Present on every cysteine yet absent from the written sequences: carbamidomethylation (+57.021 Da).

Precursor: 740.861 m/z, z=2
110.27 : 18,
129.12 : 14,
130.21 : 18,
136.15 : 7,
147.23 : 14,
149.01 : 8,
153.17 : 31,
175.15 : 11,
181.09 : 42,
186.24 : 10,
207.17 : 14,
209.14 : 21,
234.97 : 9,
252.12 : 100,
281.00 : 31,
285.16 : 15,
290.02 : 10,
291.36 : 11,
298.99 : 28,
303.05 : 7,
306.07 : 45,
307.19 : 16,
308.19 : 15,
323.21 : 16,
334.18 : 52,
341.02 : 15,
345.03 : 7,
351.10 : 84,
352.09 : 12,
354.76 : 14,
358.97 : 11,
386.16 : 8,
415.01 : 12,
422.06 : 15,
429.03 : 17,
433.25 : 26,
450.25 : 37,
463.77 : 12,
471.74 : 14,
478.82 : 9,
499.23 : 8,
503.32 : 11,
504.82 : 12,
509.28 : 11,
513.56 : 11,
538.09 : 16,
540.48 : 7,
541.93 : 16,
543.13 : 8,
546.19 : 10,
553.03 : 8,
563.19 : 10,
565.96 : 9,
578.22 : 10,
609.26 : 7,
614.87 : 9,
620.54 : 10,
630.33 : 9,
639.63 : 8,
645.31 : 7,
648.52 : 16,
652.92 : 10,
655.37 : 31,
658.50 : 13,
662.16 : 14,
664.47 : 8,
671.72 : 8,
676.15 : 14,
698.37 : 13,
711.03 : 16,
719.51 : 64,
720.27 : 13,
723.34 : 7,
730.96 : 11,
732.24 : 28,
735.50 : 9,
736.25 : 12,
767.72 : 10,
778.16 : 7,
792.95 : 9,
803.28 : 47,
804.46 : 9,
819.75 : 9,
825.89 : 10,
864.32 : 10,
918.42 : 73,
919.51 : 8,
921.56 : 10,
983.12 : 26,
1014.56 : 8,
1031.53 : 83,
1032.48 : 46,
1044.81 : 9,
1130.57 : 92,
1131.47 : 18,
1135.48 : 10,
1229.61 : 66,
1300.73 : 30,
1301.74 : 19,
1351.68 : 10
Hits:
1. [Carbamyl]-HAVVIDQENEQR, 90%
Mods: carbamylation on the N-terminus; Monoisotopic mass: 1479.7066 Da; Intensity explained: 45%; Bond coverage: 9 of 11; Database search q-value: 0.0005; Neutral mass: 1479.707 Da
Fragment ions:
252.12  b2
1130.57  y9
351.10  b3
1031.53  y8
918.42  y7
1229.61  y10
803.28  y6
1032.48  y8 iso1
181.09  b1
450.25  b4
153.17  a1
1300.73  y11
1301.74  y11 iso1
1131.47  y9 iso1
323.21  a3
285.16  y2-H2O
352.09  b3 iso1
175.15  y1
546.19  y4
804.46  y6 iso1
565.96  y9^2
919.51  y7 iso1
1014.56  y8-NH3
303.05  y2

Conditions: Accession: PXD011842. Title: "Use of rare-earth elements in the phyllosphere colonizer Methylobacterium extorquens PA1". Organism: Methylorubrum extorquens PA1. Conditions of this sample: strain: PA1; material: bacterial cells. Digestion: trypsin. The spectra come from Orbitrap Fusion, and fragmentation was by HCD. Expect fragment mass errors of up to 0.5 m/z.